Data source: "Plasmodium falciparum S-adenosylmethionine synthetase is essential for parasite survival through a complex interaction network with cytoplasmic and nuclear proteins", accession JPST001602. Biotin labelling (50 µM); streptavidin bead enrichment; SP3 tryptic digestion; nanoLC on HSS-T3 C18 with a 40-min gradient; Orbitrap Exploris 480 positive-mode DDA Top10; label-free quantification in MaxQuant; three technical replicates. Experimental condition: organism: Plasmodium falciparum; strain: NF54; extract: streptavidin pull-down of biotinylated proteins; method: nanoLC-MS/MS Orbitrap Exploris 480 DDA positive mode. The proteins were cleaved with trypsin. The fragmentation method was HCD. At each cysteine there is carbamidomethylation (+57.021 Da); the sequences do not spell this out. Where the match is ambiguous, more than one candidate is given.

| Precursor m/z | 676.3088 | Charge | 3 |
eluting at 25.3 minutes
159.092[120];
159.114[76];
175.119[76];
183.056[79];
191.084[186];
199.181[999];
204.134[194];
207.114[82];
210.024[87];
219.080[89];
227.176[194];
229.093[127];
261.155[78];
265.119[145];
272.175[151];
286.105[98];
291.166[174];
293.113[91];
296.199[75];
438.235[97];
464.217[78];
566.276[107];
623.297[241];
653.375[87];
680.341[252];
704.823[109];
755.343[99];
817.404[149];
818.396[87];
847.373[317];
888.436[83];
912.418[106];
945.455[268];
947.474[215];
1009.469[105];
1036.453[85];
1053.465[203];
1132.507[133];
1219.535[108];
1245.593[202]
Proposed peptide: unknown
Observed mass: 2025.905 Da